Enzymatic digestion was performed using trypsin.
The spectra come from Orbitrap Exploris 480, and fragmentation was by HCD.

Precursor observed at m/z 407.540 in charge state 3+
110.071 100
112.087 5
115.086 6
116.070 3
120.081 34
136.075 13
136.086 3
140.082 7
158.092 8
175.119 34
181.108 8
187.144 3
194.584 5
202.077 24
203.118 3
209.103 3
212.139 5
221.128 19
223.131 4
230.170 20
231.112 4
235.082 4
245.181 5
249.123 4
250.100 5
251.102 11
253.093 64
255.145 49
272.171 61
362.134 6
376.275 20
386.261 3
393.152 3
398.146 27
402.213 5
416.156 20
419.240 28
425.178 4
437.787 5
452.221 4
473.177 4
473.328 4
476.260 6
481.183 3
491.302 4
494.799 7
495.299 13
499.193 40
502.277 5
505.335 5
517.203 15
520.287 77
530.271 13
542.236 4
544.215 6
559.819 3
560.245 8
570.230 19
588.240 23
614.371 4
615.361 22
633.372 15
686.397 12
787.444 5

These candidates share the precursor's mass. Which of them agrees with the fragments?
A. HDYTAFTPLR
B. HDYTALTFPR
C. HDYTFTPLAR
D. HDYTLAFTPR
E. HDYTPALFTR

B
For the b and y ions, the match counts are 6 for A, 9 for B, 4 for C, 6 for D and 4 for E.

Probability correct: 0.99
What each peak is: [(110.071, "Imm-H"), (520.287, "y4"), (253.093, "b2"), (272.171, "y2"), (255.145, "y2-NH3"), (499.193, "b4-H2O"), (175.119, "y1"), (120.081, "Imm-F"), (419.240, "y3"), (398.146, "b3-H2O"), (588.240, "b5"), (615.361, "y5-H2O"), (416.156, "b3"), (221.128, "internal TF-CO"), (570.230, "b5-H2O"), (517.203, "b4"), (633.372, "y5"), (136.075, "Imm-Y"), (686.397, "y6-H2O"), (158.092, "y1-NH3"), (560.245, "a5"), (250.100, "b4-H2O++"), (402.213, "y3-NH3"), (502.277, "y4-H2O"), (787.444, "y7-H2O"), (112.087, "Imm-R-NH3"), (231.112, "internal TF-H2O"), (235.082, "b2-H2O"), (249.123, "internal TF")]